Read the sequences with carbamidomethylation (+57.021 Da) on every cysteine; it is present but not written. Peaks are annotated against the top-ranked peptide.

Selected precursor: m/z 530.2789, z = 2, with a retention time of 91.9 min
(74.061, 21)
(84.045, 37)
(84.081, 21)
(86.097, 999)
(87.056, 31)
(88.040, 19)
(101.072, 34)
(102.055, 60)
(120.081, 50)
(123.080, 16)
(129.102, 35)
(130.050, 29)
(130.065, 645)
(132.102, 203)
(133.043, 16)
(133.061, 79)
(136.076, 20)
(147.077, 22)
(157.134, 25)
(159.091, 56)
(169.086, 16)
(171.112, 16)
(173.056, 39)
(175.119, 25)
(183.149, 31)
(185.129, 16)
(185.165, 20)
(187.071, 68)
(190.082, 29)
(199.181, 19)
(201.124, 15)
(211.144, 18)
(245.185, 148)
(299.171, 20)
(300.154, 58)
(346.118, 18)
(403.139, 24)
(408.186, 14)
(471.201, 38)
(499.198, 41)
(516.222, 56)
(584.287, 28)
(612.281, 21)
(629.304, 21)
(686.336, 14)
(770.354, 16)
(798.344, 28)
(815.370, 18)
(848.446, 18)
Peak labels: y1 132.102, y2 245.185, b2 171.112, b5 516.222, b6 629.304, b8 815.370, b5-NH3 499.198, b6-NH3 612.281, b8-NH3 798.344, internal AI-CO 157.134, internal AI 185.129, internal GE 187.071, internal NAI 299.171, internal IGE 300.154, internal CNA 346.118, internal GCNA 403.139, Imm-E-H2O 84.045, Imm-L/I 86.097, Imm-N 87.056, Imm-E 102.055, Imm-C(cam) 133.043
Proposed sequence: LGCNAIGELL
P(correct): 0.99
Elemental formula: C45H78N12O15S | Calculated monoisotopic mass: 1058.5430 Da | Precursor error: +0.2 ppm | Matched intensity: 58% | Backbone bonds with an ion: 5 of 9 | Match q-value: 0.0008 | Protein: Alpha-snap (GL50803_0016521, A8BRX7) | Protein's organism: Giardia intestinalis

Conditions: Derived from Giardia lamblia ATCC 50803. Sample conditions: material: trophozoite cells; medium: TYI-S-33; strain: WB-C6; genotype: parental, metronidazole sensitive. Enzyme: trypsin. The instrument was Q Exactive Plus, and the fragmentation method was HCD.